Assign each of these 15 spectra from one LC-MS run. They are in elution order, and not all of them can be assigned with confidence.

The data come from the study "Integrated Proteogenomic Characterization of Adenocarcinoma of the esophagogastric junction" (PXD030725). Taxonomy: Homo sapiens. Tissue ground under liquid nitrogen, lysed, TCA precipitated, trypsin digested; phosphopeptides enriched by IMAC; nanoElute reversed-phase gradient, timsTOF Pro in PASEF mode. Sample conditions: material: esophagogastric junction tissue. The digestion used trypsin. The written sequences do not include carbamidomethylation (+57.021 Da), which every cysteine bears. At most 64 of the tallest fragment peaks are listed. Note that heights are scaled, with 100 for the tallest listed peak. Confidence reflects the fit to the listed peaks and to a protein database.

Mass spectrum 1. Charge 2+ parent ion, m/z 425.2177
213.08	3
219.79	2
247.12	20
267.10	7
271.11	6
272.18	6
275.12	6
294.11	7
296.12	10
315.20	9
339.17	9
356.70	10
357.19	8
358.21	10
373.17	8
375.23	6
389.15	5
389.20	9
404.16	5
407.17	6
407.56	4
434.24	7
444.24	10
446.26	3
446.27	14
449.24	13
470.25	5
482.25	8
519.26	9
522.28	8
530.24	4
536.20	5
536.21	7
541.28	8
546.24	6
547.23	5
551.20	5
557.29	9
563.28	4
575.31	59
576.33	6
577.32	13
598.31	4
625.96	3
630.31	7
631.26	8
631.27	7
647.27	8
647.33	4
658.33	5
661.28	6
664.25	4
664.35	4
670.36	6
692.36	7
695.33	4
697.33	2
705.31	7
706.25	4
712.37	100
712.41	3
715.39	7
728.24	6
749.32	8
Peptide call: HHEASIR, probability 0.99
Chemical formula: C35H56N14O11
Intensity explained: 33%
Backbone bonds with an ion: 4 of 6
From protein: Nuclear pore membrane glycoprotein 210 (NUP210, Q8TEM1)
Residues: 1226-1232
Measured neutral mass: 848.421 Da
Assignments:
y3 +SIR 375.23
y4 +A 446.27
y5 +E 575.31
y6 +H 712.37
y3-17 358.21

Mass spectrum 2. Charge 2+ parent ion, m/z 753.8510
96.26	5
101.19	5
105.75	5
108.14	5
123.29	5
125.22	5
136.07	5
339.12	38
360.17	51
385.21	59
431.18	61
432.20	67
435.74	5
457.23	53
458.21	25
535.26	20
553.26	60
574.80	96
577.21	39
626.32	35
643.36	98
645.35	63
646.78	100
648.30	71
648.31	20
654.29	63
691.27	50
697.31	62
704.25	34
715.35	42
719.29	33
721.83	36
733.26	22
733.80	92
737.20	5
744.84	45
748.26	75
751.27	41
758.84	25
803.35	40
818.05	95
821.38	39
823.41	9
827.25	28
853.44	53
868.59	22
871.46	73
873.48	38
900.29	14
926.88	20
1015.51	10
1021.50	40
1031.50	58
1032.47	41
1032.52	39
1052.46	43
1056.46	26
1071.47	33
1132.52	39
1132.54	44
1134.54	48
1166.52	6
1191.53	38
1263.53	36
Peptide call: ITCTCEVENRPK, probability 0.99
Chemical formula: C60H103N19O22S2
Intensity explained: 25%
Backbone bonds with an ion: 7 of 11
From protein: N-chimaerin (CHN1, P15882)
Residues: 33-44
Measured neutral mass: 1505.687 Da
Assignments:
y5 643.36
y7 +EV 871.46
y8 +C 1031.50
y9 +T 1132.54
y10^2+ +C 646.78
y11^2+ +T 697.31
b10 1263.53
y5-17 626.32
y7-18 853.44
b4-18 458.21
precursor-18^2+ 744.84

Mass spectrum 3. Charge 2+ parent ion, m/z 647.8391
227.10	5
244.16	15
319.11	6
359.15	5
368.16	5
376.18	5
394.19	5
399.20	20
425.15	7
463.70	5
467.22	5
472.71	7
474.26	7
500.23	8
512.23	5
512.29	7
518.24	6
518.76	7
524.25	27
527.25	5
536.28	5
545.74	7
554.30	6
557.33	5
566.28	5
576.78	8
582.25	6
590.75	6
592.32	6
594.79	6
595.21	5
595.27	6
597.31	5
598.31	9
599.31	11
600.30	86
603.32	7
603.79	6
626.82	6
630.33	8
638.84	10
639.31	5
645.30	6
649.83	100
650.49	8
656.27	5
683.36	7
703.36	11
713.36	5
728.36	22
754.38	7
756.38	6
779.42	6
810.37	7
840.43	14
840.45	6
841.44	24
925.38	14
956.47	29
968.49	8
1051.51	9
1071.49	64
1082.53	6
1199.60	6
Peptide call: VLNQHTQLEGR, probability 0.90
Chemical formula: C54H91N19O18
Intensity explained: 9%
Backbone bonds with an ion: 6 of 10
From protein: Microtubule-actin cross-linking factor 1, isoforms 1/2/3/4/5 (MACF1, Q9UPN3)
Residues: 3485-3495
Measured neutral mass: 1293.664 Da
Assignments:
y4 474.26
y6 +TQ 703.36
y7 +H 840.43
y8 +Q 968.49
y9 +N 1082.53
y10^2+ +L 598.31
b5 592.32
precursor-18^2+ 638.84

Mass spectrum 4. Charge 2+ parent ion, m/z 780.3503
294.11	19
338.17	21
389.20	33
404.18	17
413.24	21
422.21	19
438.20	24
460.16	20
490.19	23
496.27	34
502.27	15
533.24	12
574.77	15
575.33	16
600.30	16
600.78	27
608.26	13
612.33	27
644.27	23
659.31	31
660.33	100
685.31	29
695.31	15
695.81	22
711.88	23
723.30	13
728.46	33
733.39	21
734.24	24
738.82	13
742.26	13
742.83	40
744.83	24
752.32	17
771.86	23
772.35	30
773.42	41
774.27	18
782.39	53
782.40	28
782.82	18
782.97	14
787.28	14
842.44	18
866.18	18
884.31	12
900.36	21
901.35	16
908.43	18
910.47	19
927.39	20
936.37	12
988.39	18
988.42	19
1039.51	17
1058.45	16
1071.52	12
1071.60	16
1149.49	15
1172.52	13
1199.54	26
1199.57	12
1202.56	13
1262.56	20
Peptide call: SCIECHLSAAGQAR, probability 0.90
Chemical formula: C61H102N22O22S2
Intensity explained: 19%
Backbone bonds with an ion: 6 of 13
From protein: Integrin beta-6 (ITGB6, P18564)
Residues: 629-642
Measured neutral mass: 1558.686 Da
Assignments:
y5 502.27
y7 +SA 660.33
y8 +L 773.42
y9 +H 910.47
y11 +EC 1199.57
b4 490.19
b6 +CH 787.28
b7 +L 900.36
b9 +SA 1058.45

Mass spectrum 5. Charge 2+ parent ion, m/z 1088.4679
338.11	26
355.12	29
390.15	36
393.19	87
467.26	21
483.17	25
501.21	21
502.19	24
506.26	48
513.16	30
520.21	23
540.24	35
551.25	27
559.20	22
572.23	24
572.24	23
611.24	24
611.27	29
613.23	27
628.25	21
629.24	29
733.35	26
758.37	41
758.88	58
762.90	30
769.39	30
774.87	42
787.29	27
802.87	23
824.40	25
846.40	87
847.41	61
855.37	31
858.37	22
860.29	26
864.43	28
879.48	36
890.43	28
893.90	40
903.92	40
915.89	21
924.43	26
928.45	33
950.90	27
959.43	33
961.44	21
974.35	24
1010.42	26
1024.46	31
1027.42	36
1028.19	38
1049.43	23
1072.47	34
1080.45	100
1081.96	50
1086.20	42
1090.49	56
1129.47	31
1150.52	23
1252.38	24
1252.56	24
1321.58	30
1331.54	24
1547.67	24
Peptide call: EENQAGPEATTSDPQDLDMK, probability 0.90
Chemical formula: C87H138N24O39S
Intensity explained: 28%
Backbone bonds with an ion: 9 of 19
From protein: Paralemmin-1 (PALM, O75781)
Residues: 358-377
Measured neutral mass: 2174.921 Da
Assignments:
y3 +DMK 393.19
y4 +L 506.26
y7 +PQD 846.40
y8 +D 961.44
y12 1321.58
y14 +PE 1547.67
y15^2+ +G 802.87
y18^2+ +NQA 959.43
b5 572.23
b6 +G 629.24
b10 1027.42
y17-17^2+ 893.90
y18-17^2+ 950.90
b3-18 355.12
b6-18 611.24
b10-17 1010.42

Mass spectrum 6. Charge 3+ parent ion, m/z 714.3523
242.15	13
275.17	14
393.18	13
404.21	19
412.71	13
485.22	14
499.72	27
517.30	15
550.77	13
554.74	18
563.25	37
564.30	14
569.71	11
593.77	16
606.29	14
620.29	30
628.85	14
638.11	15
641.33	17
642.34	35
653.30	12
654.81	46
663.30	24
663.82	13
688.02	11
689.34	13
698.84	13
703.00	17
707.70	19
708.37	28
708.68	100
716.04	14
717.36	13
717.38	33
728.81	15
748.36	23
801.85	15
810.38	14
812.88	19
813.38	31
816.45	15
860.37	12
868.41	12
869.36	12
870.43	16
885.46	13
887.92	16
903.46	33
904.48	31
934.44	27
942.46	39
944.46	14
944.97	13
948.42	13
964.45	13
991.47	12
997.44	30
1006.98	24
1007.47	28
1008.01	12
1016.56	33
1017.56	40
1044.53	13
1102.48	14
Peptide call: KEMEINDHQLSVAELEQK, probability 0.99
Chemical formula: C90H149N25O33S
Intensity explained: 52%
Backbone bonds with an ion: 13 of 17
From protein: Potassium-transporting ATPase alpha chain 1 (ATP4A, P20648)
Residues: 48-65
Measured neutral mass: 2140.035 Da
Assignments:
y2 +QK 275.17
y3 +E 404.21
y4 +L 517.30
y6 +AE 717.38
y7 +V 816.45
y8 +S 903.46
y9 +L 1016.56
y11^2+ +HQ 641.33
y12^2+ +D 698.84
y16^2+ 942.46
y17^2+ +E 1006.98
b7 860.37
b8 +H 997.44
b9^2+ +Q 563.25
b11^2+ +LS 663.30
b13^2+ +VA 748.36
b14^2+ +E 812.88
y8-18 885.46
y10-17^2+ 564.30
y15-17^2+ 868.41
b9-17^2+ 554.74
b11-17^2+ 654.81
precursor-17^3+ 708.68
internal QL 242.15
b14^2+ isotope 813.38
y9 isotope 1017.56

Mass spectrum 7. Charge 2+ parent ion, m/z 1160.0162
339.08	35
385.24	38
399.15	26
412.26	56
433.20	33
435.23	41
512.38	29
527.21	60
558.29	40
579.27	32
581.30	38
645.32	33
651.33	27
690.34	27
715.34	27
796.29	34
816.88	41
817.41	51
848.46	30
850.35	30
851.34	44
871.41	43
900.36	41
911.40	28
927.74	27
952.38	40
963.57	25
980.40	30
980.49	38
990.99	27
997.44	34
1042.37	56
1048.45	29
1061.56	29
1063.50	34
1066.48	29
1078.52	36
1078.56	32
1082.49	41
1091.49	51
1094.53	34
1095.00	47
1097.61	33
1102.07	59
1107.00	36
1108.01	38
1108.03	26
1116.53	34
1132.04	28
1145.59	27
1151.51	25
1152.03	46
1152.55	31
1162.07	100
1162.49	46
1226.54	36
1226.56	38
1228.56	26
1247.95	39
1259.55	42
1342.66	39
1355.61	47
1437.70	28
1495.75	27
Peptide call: YYAECHGVIYVIDSTDEER, probability 0.99
Chemical formula: C101H147N25O36S
Intensity explained: 16%
Backbone bonds with an ion: 9 of 18
From protein: ADP-ribosylation factor-related protein 1 (ARFRP1, Q13795)
Residues: 89-107
Measured neutral mass: 2318.018 Da
Assignments:
y3 +EER 433.20
y7 851.34
y9 +VI 1063.50
y10 +Y 1226.56
y13 +GVI 1495.75
y14^2+ +H 816.88
b4 527.21
b8 980.40
b11 +IYV 1355.61
precursor-17^2+ 1151.51

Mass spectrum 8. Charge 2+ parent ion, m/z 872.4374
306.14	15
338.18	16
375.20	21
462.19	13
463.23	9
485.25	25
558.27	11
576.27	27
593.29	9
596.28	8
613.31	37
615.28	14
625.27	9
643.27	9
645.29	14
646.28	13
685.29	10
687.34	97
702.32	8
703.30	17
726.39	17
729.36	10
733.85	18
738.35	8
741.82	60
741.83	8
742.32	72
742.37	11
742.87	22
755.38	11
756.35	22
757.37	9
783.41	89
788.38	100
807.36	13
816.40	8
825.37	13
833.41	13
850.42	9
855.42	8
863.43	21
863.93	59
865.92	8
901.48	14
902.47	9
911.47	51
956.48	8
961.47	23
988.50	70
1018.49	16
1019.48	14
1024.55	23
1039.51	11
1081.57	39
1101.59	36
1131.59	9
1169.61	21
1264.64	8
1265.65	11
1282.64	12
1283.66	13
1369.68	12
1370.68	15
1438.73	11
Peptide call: FLNSNSGLQGLQFYR, probability 0.99
Chemical formula: C79H118N22O23
Intensity explained: 46%
Backbone bonds with an ion: 12 of 14
From protein: Mucin-4 (MUC4, Q99102)
Residues: 4534-4548
Measured neutral mass: 1742.860 Da
Assignments:
y2 +YR 338.18
y3 +F 485.25
y4 +Q 613.31
y5 +L 726.39
y6 +G 783.41
y7 +Q 911.47
y8 +L 1024.55
y9 +G 1081.57
y11 +NS 1282.64
y12 +S 1369.68
y13^2+ +N 742.37
b3 +FLN 375.20
b5 +SN 576.27
b8 +SGL 833.41
b9 +Q 961.47
b10 +G 1018.49
b11 +L 1131.59
y4-17 596.28
y11-18 1264.64
y13-17^2+ 733.85
b5-18 558.27
b6-18 645.29
b6-17 646.28
b7-18 702.32
b7-17 703.30
precursor-18^2+ 863.43
precursor-17^2+ 863.93
y11 isotope 1283.66
y12 isotope 1370.68
Apparently also in the isolation window: YAASSYLSLTPEQWK (2+), giving b3 306.14, b6 643.27, y5 687.34, b7 756.35, y7 901.48, y8 988.50, y9 1101.59

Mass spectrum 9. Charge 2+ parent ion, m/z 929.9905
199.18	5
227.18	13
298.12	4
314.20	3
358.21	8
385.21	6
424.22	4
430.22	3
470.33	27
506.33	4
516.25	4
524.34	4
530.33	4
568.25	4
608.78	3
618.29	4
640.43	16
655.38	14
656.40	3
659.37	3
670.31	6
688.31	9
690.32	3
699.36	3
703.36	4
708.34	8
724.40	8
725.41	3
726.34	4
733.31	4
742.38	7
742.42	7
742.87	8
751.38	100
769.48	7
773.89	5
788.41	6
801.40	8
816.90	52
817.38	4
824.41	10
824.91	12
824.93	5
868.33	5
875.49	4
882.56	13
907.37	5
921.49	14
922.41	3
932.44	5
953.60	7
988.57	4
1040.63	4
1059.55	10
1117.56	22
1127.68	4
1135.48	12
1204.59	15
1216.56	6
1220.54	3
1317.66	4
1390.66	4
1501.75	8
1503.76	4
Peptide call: ILMPSLSPTMEEGNIVK, probability 0.99
Chemical formula: C81H139N19O26S2
Intensity explained: 53%
Backbone bonds with an ion: 8 of 16
From protein: Pyruvate dehydrogenase protein X component, mitochondrial (PDHX, O00330)
Residues: 59-75
Measured neutral mass: 1857.966 Da
Assignments:
y5 530.33
y6 +E 659.37
y7 +E 788.41
y10 +PTM 1117.56
y11 +S 1204.59
y12 +L 1317.66
y14 +PS 1501.75
y14^2+ 751.38
y15^2+ +M 816.90
b2 +IL 227.18
b3 +M 358.21
b6 +PSL 655.38
b7 +S 742.42
y14-18^2+ 742.38
y14-17^2+ 742.87
b7-18 724.40
a2 199.18
precursor-17^2+ 921.49
internal PSLS 385.21

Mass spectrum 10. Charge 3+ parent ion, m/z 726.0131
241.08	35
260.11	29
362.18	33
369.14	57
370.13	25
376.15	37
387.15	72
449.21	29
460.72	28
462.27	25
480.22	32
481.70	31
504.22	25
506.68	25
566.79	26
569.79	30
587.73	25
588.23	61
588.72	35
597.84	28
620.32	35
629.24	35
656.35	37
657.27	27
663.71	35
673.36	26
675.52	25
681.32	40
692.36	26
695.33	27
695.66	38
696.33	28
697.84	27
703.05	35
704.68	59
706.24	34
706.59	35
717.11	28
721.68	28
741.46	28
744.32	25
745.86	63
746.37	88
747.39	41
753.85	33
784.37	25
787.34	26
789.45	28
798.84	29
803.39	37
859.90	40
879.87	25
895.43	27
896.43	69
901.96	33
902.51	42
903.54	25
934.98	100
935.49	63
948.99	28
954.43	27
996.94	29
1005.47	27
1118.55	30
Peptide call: M(ox)CNFHHQGFVDAITELLK, probability 0.90
Chemical formula: C96H146N26O28S2
Intensity explained: 16%
Backbone bonds with an ion: 5 of 17
From protein: Exocyst complex component 6 (EXOC6, Q8TAG9)
Residues: 65-82
Measured neutral mass: 2175.017 Da
Assignments:
y8 902.51
y16^2+ 934.98
b5 706.24
b9^2+ 588.23
b13^2+ 787.34
b10-17^2+ 629.24
precursor-64^3+ 704.68

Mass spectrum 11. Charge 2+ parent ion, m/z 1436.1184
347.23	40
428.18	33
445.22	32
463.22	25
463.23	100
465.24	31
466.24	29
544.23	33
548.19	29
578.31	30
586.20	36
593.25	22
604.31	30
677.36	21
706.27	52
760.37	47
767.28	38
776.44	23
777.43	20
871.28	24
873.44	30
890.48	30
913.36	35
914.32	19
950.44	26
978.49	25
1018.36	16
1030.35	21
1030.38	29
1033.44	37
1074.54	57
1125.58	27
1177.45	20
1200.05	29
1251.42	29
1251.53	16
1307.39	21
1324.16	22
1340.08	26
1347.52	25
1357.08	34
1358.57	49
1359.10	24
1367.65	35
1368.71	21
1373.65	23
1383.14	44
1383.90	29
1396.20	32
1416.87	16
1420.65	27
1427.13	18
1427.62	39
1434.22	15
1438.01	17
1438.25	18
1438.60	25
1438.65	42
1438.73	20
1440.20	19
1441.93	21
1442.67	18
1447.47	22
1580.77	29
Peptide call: ASPDGYDCYFDNVGGEFSNTVIGQMK, probability 0.90
Chemical formula: C124H179N31O44S2
Intensity explained: 23%
Backbone bonds with an ion: 8 of 25
From protein: Prostaglandin reductase 1 (PTGR1, Q14914)
Residues: 206-231
Measured neutral mass: 2870.222 Da
Assignments:
y4 463.23
y7 +TVI 776.44
y8 +N 890.48
y13 1367.65
y15 +NV 1580.77
y24^2+ 1357.08
b5 428.18
b7 +YD 706.27
y8-17 873.44
precursor-18^2+ 1427.13
precursor-17^2+ 1427.62

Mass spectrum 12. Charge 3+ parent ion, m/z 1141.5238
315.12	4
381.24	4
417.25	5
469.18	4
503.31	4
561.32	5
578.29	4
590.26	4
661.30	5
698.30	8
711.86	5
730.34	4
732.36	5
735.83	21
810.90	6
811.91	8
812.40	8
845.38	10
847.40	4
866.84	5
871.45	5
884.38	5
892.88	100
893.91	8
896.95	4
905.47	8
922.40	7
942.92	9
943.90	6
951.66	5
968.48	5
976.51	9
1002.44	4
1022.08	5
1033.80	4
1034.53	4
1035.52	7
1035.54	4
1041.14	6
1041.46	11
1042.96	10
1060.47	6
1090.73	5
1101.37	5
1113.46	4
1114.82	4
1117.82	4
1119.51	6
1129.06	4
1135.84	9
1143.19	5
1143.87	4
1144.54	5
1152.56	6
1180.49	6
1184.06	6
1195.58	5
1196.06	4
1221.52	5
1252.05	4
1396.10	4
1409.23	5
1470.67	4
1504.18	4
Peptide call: ILYLDSSEICFPTVPGCPGAWDVDSENPQR, probability 0.60; something else, probability 0.40
Measured neutral mass: 3421.550 Da
Assignments:
y6 730.34
y7 +D 845.38
y13 1470.67
y13^2+ 735.83
y16^2+ +PGC 892.88
y19^2+ +PTV 1041.46
b4 503.31
b9 1034.53
y16-17^2+ 884.38
precursor-17^3+ 1135.84
b9 isotope 1035.54

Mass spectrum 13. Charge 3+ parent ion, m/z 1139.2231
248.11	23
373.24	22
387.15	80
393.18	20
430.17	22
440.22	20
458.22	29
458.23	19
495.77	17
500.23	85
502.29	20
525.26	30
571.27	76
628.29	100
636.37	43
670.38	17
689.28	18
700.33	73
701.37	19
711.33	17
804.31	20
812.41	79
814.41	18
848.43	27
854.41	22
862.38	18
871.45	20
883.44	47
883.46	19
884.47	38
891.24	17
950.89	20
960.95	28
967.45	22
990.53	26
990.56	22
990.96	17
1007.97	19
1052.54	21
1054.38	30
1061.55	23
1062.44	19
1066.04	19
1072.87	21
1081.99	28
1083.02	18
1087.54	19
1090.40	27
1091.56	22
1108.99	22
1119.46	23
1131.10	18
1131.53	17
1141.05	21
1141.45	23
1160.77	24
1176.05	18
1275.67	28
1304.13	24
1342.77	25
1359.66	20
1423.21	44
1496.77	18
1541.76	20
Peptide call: (ac)-ASEGLAGALASVLAGQGSSVHSCDSAPAGEPPAPVR, probability 0.90
Chemical formula: C143H231N43O52S
Intensity explained: 37%
Backbone bonds with an ion: 11 of 35
From protein: 8-oxo-dGDP phosphatase NUDT18 (NUDT18, Q6ZVK8)
Residues: 2-37
Measured neutral mass: 3414.647 Da
Assignments:
y6 636.37
y10 990.53
y10^2+ 495.77
y11 +A 1061.55
y19^2+ 960.95
y22^2+ +GQG 1081.99
y30^2+ 1423.21
b4 387.15
b5 +L 500.23
b6 +A 571.27
b7 +G 628.29
b9 +AL 812.41
b10 +A 883.46
y23-17^2+ 1108.99

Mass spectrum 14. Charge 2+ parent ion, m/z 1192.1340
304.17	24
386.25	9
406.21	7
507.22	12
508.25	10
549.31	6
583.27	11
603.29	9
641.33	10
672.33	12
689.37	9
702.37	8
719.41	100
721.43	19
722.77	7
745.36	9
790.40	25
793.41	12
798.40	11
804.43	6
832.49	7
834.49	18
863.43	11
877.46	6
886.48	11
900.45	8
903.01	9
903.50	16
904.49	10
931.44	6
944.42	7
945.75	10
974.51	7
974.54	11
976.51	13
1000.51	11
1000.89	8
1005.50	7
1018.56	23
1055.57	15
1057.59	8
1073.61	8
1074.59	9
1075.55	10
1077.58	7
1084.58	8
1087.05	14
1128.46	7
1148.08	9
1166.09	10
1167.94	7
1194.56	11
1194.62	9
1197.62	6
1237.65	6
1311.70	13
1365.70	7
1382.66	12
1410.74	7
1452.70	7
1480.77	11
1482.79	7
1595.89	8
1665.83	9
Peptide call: VIATYQNIAVYEWLPSFLQK, probability 0.90
Chemical formula: C115H171N25O30
Intensity explained: 32%
Backbone bonds with an ion: 7 of 19
Measured neutral mass: 2382.253 Da
Assignments:
y6 719.41
y7 +L 832.49
y8 +W 1018.56
y12 1480.77
b7 790.40
b8 +I 903.50
b9 +A 974.54
b10 +V 1073.61
b12 +YE 1365.70
y6-17 702.37
b8-17 886.48
internal TYQN 507.22

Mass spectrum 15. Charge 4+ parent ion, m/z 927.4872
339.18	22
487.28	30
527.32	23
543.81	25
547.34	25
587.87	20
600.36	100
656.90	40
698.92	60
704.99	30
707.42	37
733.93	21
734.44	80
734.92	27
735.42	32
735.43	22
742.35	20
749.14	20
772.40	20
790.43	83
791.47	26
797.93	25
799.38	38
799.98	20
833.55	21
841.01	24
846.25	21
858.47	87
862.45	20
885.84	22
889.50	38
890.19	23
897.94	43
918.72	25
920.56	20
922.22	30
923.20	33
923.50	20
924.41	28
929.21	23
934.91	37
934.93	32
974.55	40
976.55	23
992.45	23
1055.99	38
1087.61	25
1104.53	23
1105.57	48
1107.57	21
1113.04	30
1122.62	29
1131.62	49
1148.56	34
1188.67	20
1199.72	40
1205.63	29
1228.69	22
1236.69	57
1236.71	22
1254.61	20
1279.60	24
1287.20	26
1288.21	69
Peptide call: IYRPTTGALLLLTALQLCDQVSAYGFITEGHER, probability 0.60; something else, probability 0.40
Measured neutral mass: 3705.920 Da
Assignments:
y11 1279.60
y16^2+ 934.91
y22^2+ 1254.61
b9^2+ 487.28
b10^2+ +L 543.81
b11 +L 1199.72
b11^2+ 600.36
b12^2+ +L 656.90
b13^2+ +T 707.42
b7-17 772.40
b14-18^2+ 733.93